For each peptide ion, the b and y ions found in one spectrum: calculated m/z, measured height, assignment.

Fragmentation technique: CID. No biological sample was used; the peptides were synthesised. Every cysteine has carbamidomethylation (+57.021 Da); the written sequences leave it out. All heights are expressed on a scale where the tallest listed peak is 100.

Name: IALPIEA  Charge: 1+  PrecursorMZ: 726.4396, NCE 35
(429.234,100) "y4"|(637.392,61) "b6"|(542.318,19) "y5"|(613.356,12) "y6"|(508.349,7) "b5"|(395.265,4) "b4"|(332.182,3) "y3"|(219.098,2) "y2"

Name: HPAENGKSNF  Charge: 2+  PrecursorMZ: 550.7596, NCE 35
(482.230,100) "y9²⁺"|(235.119,47) "b2"|(866.400,31) "y8"|(468.220,13) "b9²⁺"|(963.453,13) "y9"|(795.363,9) "y7"|(734.358,7) "b7"|(435.199,4) "b4"|
(367.161,3) "y3"|(166.086,2) "y1"|(280.129,2) "y2"|(367.683,2) "b7²⁺"|(306.156,1) "b3"|(411.199,1) "b8²⁺"

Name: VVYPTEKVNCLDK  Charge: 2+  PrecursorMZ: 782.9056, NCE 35
(683.837,100) "y11²⁺"|(602.306,69) "y10²⁺"|(1203.604,34) "y10"|(876.461,8) "y7"|(748.366,7) "y6"|(649.297,6) "y5"|(1366.667,6) "y11"|(733.371,5) "y12²⁺"|
(1106.551,5) "y9"|(1418.698,5) "b12"|(1005.503,4) "y8"|(553.779,3) "y9²⁺"|(916.514,3) "b8"|(262.140,2) "y2"|(362.207,2) "b3"|(535.254,2) "y4"|
(689.350,2) "b6"|(1303.672,2) "b11"|(375.224,1) "y3"|(1030.557,1) "b9"

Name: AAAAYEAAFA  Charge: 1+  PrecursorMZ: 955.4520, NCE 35
(866.404,100) "b9"|(719.336,40) "b8"|(648.299,15) "b7"|(577.262,4) "b6"|(813.378,2) "y8"|(884.415,2) "y9"|(448.219,1) "b5"

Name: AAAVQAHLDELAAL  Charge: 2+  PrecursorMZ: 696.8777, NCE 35
(595.812,100) "b12²⁺"|(631.330,73) "y6"|(560.293,35) "b11²⁺"|(1119.579,13) "b11"|(1190.616,11) "b12"|(1006.495,5) "b10"|(274.176,3) "y3"|(877.453,3) "b9"|
(387.260,2) "y4"|(516.303,2) "y5"|(625.841,2) "y12²⁺"|(649.342,2) "b7"|(661.359,2) "y13²⁺"|(203.139,1) "y2"|(503.751,1) "b10²⁺"|(1261.654,1) "b13"

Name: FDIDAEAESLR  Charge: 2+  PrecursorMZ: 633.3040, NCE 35
(890.421,100) "y8"|(575.315,78) "y5"|(502.256,67) "y9²⁺"|(775.394,62) "y7"|(704.357,61) "y6"|(1003.505,61) "y9"|(891.373,60) "b8"|(504.278,40) "y4"|
(375.235,36) "y3"|(491.214,31) "b4"|(562.251,31) "b5"|(691.293,27) "b6"|(263.103,23) "b2"|(762.330,19) "b7"|(288.203,18) "y2"|(376.187,16) "b3"|
(559.770,14) "y10²⁺"|(1091.489,10) "b10"|(445.714,6) "y8²⁺"|(978.405,6) "b9"|(1118.532,6) "y10"|(388.201,3) "y7²⁺"|(352.682,2) "y6²⁺"

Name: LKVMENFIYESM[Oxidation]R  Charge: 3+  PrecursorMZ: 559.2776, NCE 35
(701.292,100) "y5"|(488.270,41) "b8²⁺"|(538.229,38) "y4"|(351.150,34) "y5²⁺"|(751.357,32) "b12²⁺"|(862.449,25) "b7"|(975.533,24) "b8"|(409.186,23) "y3"|
(634.323,20) "b10²⁺"|(431.728,18) "b7²⁺"|(717.823,9) "y11²⁺"|(407.692,7) "y6²⁺"|(569.802,7) "b9²⁺"|(814.376,6) "y6"|(472.295,4) "b4"|(677.839,4) "b11²⁺"|
(322.154,3) "y2"|(481.226,3) "y7²⁺"|(601.338,3) "b5"|(602.769,3) "y9²⁺"|(715.381,3) "b6"|(242.186,2) "b2"|(269.618,2) "y4²⁺"|(341.255,2) "b3"|
(781.871,2) "y12²⁺"|(358.194,1) "b6²⁺"|(1138.597,1) "b9"

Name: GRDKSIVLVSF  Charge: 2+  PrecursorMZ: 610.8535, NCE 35
(484.798,100) "b9²⁺"|(756.436,33) "b7"|(869.520,30) "b8"|(528.314,26) "b10²⁺"|(435.264,20) "b8²⁺"|(968.589,18) "b9"|(253.118,16) "y2"|(657.368,11) "b6"|
(465.271,10) "y4"|(378.722,9) "b7²⁺"|(504.292,9) "y9²⁺"|(457.252,7) "b4"|(352.187,5) "y3"|(329.157,3) "b3"|(564.339,3) "y5"|(1007.577,3) "y9"|
(446.779,2) "y8²⁺"|(544.284,2) "b5"|(892.550,2) "y8"|(214.130,1) "b2"

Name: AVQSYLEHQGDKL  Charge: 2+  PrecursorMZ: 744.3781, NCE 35
(939.489,100) "y8"|(659.325,76) "y11²⁺"|(697.363,73) "y6"|(1189.585,65) "y10"|(826.405,61) "y7"|(1228.559,57) "b11"|(928.452,40) "b8"|(1056.511,33) "b9"|
(1102.553,33) "y9"|(678.831,26) "b12²⁺"|(560.304,23) "y5"|(662.351,21) "b6"|(708.859,21) "y12²⁺"|(432.245,20) "y4"|(595.296,18) "y10²⁺"|(791.393,15) "b7"|
(1113.532,15) "b10"|(260.197,14) "y2"|(386.203,12) "b4"|(549.267,11) "b5"|(299.171,10) "b3"|(1317.643,10) "y11"|(413.706,6) "y7²⁺"|(470.248,5) "y8²⁺"|
(375.224,4) "y3"|(557.270,4) "b10²⁺"|(528.759,2) "b9²⁺"|(614.783,2) "b11²⁺"

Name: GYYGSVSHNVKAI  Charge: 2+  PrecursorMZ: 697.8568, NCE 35
(632.309,100) "b12²⁺"|(1064.480,62) "b10"|(587.814,17) "y11²⁺"|(768.436,16) "y7"|(1011.558,12) "y10"|(331.234,9) "y3"|(596.791,9) "b11²⁺"|(681.404,9) "y6"|
(1192.575,7) "b11"|(965.411,6) "b9"|(506.283,5) "y10²⁺"|(544.345,5) "y5"|(867.505,5) "y8"|(954.537,5) "y9"|(851.368,4) "b8"|(441.177,3) "b4"|
(532.743,3) "b10²⁺"|(669.346,3) "y12²⁺"|(1174.621,3) "y11"|(384.155,2) "b3"|(430.302,2) "y4"|(477.772,2) "y9²⁺"|(528.209,2) "b5"|(221.092,1) "b2"|
(483.209,1) "b9²⁺"|(627.277,1) "b6"

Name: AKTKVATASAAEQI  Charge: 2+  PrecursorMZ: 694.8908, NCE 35
(629.344,100) "b13²⁺"|(1129.621,62) "b12"|(771.472,44) "b8"|(599.388,39) "b6"|(1000.579,37) "b11"|(929.541,24) "b10"|(618.309,21) "y6"|(858.504,20) "b9"|
(790.394,18) "y8"|(565.314,14) "b12²⁺"|(260.160,13) "y2"|(659.372,13) "y13²⁺"|(531.277,11) "y5"|(1189.642,11) "y12"|(528.350,8) "b5"|(460.240,7) "y4"|
(700.435,7) "b7"|(861.431,7) "y9"|(429.282,6) "b4"|(301.187,4) "b3"|(389.203,4) "y3"|(500.793,4) "b11²⁺"|(960.500,4) "y10"|(465.274,3) "b10²⁺"|
(595.325,3) "y12²⁺"|(1088.595,3) "y11"|(386.240,1) "b8²⁺"

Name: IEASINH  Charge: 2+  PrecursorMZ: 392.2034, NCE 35
(541.273,100) "y5"|(243.134,53) "b2"|(383.204,23) "y3"|(470.236,12) "y4"|(670.315,10) "y6"|(314.171,8) "b3"|(156.077,3) "y1"|(270.120,2) "y2"

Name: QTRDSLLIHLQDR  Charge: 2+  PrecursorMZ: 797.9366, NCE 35
(1094.632,100) "y9"|(1420.754,100) "b12"|(781.432,62) "y6"|(501.242,50) "b4"|(668.347,50) "y5"|(927.526,38) "b8"|(1209.659,38) "y10"|(683.383,25) "y11²⁺"|
(733.907,25) "y12²⁺"|(531.289,12) "y4"|(710.881,12) "b12²⁺"|(894.516,12) "y7"|(1064.585,12) "b9"